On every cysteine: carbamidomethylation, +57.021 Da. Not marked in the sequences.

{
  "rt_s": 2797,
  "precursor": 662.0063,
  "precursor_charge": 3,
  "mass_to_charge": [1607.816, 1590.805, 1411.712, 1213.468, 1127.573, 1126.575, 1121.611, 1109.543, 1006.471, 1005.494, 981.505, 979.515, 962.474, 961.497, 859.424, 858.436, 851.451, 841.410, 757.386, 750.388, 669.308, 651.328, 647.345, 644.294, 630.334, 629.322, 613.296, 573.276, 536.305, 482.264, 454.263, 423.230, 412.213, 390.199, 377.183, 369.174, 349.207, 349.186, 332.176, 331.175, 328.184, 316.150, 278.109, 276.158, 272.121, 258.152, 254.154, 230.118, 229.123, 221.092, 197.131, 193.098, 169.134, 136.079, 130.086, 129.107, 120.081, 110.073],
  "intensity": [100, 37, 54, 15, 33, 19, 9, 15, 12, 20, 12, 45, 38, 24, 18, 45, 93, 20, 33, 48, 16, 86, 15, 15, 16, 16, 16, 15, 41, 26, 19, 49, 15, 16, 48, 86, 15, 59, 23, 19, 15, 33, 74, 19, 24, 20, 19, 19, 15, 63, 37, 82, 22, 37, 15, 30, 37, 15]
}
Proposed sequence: GYGVPVGDLFQTVDLFEK
Probability correct: 0.99
PTMs: none
Calculated mass: 1982.9989 Da
Observed mass: 1982.997 Da
Identified fragments:
276.158  y2
423.230  y3
536.305  y4
651.328  y5
851.451  y7
979.515  y8
1126.575  y9
1411.712  y12
1607.816  y14
221.092  b2
278.109  b3
377.183  b4
630.334  b7
858.436  b9
1005.494  b10
130.086  y1-NH3
961.497  y8-H2O
962.474  y8-NH3
1109.543  y9-NH3
1590.805  y14-NH3
193.098  a2
349.186  a4
316.150  int(TVD)
328.184  int(VDL)
482.264  int(PVGDL)
120.081  F immonium

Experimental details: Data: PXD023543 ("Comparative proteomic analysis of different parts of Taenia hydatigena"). The sample was taken from Taenia hydatigena. Proteins were subjected to digestion with trypsin. Spectrometer: TripleTOF 5600.